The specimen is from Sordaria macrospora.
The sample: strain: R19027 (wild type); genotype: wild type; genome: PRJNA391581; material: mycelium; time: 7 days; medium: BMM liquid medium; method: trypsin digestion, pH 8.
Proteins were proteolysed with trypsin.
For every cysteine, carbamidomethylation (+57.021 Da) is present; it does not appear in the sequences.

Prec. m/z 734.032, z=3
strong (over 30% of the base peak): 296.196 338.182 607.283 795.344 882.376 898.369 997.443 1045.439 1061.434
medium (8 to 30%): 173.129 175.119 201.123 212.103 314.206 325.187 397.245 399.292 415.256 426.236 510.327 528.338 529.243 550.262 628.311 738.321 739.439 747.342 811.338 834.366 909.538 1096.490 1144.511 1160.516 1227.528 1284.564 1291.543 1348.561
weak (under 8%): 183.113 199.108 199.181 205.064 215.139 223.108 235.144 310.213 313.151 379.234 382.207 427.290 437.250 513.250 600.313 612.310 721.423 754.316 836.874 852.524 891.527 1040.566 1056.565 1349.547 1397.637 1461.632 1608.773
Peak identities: 173.129 a2, 175.119 y1, 183.113 b2-H2O, 199.108 int(TP), 201.123 b2, 205.064 int(GM(ox)), 212.103 int(PN), 215.139 int(IT), 296.196 b3-H2O, 313.151 int(TPN), 314.206 b3, 325.187 int(PNI), 338.182 y2, 382.207 int(PNIG), 415.256 int(SLIT), 426.236 int(ITPN), 427.290 b4, 510.327 b5-H2O, 528.338 b5, 529.243 int(PNIGM(ox)), 550.262 y4, 607.283 y5, 628.311 int(PNIGM(ox)V), 721.423 b7-H2O, 738.321 y6, 739.439 b7, 795.344 y7, 836.874 y15++, 852.524 b8, 882.376 y8, 891.527 b9-H2O, 909.538 b9, 1045.439 y9, 1056.565 b10, 1144.511 y10, 1284.564 y12-CH4SO, 1291.543 y11, 1348.561 y12, 1461.632 y13
Likeliest peptide: ISLITPNIGM(ox)VYSGMGPDYR - 80%; or ISLITPNIGMVYSGM(ox)GPDYR - 15%
Positional isomers that this scan does not fully resolve.
Taxon: Sordaria macrospora
Precursor neutral mass: 2199.074 Da